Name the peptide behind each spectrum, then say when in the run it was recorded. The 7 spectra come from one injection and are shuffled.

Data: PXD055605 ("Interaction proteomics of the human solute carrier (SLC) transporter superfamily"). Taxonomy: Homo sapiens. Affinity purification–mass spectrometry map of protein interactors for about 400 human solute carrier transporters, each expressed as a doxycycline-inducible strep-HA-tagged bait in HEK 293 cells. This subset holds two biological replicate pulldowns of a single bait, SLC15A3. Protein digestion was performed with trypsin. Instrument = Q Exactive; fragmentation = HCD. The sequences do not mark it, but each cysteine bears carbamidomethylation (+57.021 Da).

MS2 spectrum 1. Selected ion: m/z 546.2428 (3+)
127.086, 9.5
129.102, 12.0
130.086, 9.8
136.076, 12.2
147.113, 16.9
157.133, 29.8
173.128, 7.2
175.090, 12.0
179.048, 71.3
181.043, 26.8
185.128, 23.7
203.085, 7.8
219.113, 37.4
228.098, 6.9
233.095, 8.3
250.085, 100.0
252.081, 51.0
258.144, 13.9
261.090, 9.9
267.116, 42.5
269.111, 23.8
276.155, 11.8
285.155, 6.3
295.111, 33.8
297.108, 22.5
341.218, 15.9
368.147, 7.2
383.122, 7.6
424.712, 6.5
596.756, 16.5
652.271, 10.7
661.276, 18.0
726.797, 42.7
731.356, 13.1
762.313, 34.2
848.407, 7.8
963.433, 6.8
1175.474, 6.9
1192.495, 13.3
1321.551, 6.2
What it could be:
* IAMENDDGRTEEEK (confidence 0.99)
Peak labels:
| m/z | ion |
|---|---|
| 129.102 | y1-H2O |
| 130.086 | y1-NH3 |
| 147.113 | y1 |
| 157.133 | a2 |
| 185.128 | b2 |
| 258.144 | y2-H2O |
| 276.155 | y2 |
| 424.712 | y7^2 |
| 596.756 | y10^2 |
| 652.271 | y11-H2O^2 |
| 661.276 | y11^2 |
| 726.797 | y12^2 |
| 762.313 | y13^2 |
| 848.407 | y7 |
| 963.433 | y8 |
| 1175.474 | y10-NH3 |
| 1192.495 | y10 |
| 1321.551 | y11 |
Elution time: 27.5 minutes

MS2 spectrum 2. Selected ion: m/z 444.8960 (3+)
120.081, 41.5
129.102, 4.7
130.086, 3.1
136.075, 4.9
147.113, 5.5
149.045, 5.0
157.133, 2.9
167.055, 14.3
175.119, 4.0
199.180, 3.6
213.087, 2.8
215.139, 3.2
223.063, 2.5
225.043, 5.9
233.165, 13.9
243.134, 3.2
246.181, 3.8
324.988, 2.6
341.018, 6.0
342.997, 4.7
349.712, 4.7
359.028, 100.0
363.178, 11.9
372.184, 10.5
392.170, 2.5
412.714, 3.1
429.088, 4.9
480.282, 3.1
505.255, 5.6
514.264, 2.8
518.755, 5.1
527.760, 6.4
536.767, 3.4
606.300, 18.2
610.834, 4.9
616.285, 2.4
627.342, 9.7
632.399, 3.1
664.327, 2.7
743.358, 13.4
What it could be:
* FLETVHTLCGR (confidence 0.99)
Peak labels:
| m/z | ion |
|---|---|
| 120.081 | imm(F) |
| 175.119 | y1 |
| 233.165 | a2 |
| 363.178 | y6-H2O^2 |
| 372.184 | y6^2 |
| 392.170 | y3 |
| 412.714 | y7-H2O^2 |
| 505.255 | y4 |
| 527.760 | y9-H2O^2 |
| 536.767 | y9^2 |
| 606.300 | y5 |
| 743.358 | y6 |
Elution time: 61.7 minutes

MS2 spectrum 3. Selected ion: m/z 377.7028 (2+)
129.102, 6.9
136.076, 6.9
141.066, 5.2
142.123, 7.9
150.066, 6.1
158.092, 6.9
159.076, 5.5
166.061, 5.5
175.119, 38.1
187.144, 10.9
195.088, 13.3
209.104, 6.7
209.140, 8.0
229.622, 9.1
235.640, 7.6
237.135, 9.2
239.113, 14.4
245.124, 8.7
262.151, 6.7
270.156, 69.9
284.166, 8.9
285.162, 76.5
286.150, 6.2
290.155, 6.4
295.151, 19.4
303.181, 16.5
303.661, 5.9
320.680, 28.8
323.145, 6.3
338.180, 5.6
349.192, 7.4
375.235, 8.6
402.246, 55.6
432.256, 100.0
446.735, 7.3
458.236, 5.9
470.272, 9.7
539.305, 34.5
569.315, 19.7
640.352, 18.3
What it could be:
* GGAHGLSR (confidence 0.99)
Peak labels:
| m/z | ion |
|---|---|
| 158.092 | a3 |
| 175.119 | y1 |
| 195.088 | internal HG |
| 209.104 | internal AH |
| 245.124 | y2-NH3 |
| 262.151 | y2 |
| 285.162 | y5^2 |
| 295.151 | a4 |
| 320.680 | y6^2 |
| 323.145 | b4 |
| 349.192 | y7^2 |
| 375.235 | y3 |
| 432.256 | y4 |
| 569.315 | y5 |
| 640.352 | y6 |
Elution time: 18.7 minutes

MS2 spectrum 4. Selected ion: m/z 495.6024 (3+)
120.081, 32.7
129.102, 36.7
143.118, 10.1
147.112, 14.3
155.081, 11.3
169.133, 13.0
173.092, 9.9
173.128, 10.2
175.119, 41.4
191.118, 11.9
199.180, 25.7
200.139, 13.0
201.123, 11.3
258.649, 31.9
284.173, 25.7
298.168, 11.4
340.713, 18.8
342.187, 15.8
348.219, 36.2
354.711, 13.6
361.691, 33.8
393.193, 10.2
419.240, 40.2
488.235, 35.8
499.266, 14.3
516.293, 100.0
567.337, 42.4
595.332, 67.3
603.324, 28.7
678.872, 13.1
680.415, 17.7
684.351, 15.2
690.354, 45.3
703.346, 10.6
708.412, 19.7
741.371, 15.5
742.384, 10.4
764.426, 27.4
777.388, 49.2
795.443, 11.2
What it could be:
* GAGRPGVLSSSPPFR (confidence 0.99)
Peak labels:
| m/z | ion |
|---|---|
| 120.081 | imm(F) |
| 155.081 | internal PG |
| 173.128 | internal LS-CO |
| 175.119 | y1 |
| 201.123 | internal LS |
| 258.649 | y4^2 |
| 298.168 | b7^2 |
| 342.187 | b4 |
| 354.711 | b8^2 |
| 419.240 | y3 |
| 499.266 | y4-NH3 |
| 516.293 | y4 |
| 567.337 | a7 |
| 595.332 | b7 |
| 603.324 | y5 |
| 678.872 | y13^2 |
| 680.415 | a8 |
| 690.354 | y6 |
| 708.412 | b8 |
| 777.388 | y7 |
| 795.443 | b9 |
Elution time: 65.1 minutes

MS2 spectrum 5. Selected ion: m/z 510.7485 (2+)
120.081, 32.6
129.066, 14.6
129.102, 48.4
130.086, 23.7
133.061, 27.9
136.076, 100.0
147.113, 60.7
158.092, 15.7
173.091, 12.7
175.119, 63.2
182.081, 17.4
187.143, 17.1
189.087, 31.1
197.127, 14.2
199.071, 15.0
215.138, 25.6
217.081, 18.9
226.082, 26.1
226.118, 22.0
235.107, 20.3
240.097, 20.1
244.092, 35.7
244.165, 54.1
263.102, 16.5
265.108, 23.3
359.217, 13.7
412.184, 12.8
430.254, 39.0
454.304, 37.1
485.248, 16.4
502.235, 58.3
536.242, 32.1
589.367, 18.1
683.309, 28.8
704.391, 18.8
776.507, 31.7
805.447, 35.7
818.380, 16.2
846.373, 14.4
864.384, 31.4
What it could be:
* RSYEFYR (confidence 0.95)
Peak labels:
| m/z | ion |
|---|---|
| 120.081 | imm(F) |
| 136.076 | imm(Y) |
| 158.092 | y1-NH3 |
| 175.119 | y1 |
| 485.248 | y3 |
| 502.235 | parent-NH3^2 |
| 536.242 | b4 |
| 683.309 | b5 |
| 818.380 | a6 |
| 846.373 | b6 |
| 864.384 | y6 |
Elution time: 45.8 minutes

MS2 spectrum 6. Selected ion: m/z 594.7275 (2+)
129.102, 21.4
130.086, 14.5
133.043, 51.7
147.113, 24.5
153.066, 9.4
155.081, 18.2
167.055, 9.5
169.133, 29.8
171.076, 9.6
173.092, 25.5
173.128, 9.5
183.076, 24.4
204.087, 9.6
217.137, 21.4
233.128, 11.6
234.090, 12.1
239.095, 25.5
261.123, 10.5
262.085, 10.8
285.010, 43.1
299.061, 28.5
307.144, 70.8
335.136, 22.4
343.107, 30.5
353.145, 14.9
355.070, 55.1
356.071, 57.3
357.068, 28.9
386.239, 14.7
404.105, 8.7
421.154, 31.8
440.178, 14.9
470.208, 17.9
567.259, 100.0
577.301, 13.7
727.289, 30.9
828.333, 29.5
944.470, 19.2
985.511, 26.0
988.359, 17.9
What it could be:
* EACTCPYCK (confidence 0.99)
Peak labels:
| m/z | ion |
|---|---|
| 129.102 | y1-H2O |
| 130.086 | y1-NH3 |
| 133.043 | imm(C(cam)) |
| 147.113 | y1 |
| 173.092 | a2 |
| 183.076 | b2-H2O |
| 307.144 | y2 |
| 343.107 | b3-H2O |
| 421.154 | internal CPY |
| 470.208 | y3 |
| 567.259 | y4 |
| 727.289 | y5 |
| 828.333 | y6 |
| 988.359 | y7 |
Elution time: 26.4 minutes

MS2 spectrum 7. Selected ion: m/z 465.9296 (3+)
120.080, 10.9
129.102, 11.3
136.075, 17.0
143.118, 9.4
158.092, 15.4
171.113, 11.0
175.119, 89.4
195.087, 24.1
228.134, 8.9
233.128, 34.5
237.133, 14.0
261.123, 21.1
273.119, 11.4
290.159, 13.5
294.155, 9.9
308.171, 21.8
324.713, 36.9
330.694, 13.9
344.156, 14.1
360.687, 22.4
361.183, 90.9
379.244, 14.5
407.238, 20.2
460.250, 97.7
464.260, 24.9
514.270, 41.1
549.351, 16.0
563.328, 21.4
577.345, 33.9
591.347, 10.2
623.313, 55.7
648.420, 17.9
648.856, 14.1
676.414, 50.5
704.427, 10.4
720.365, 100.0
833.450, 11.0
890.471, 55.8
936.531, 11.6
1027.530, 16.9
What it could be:
* VGLVHGLPYVADR (confidence 0.99)
Peak labels:
| m/z | ion |
|---|---|
| 129.102 | a2 |
| 136.075 | imm(Y) |
| 143.118 | internal GL-CO |
| 158.092 | y1-NH3 |
| 171.113 | internal GL |
| 175.119 | y1 |
| 195.087 | internal HG |
| 233.128 | internal PY-CO |
| 237.133 | internal VH |
| 261.123 | internal PY |
| 273.119 | y2-NH3 |
| 294.155 | internal VHG |
| 308.171 | internal HGL |
| 344.156 | y3-NH3 |
| 360.687 | y6^2 |
| 361.183 | y3 |
| 407.238 | internal GLVH |
| 460.250 | y4 |
| 514.270 | y9^2 |
| 563.328 | b6 |
| 623.313 | y5 |
| 648.420 | a7 |
| 648.856 | y12^2 |
| 676.414 | b7 |
| 720.365 | y6 |
| 833.450 | y7 |
| 890.471 | y8 |
| 936.531 | b9 |
| 1027.530 | y9 |
Elution time: 81.3 minutes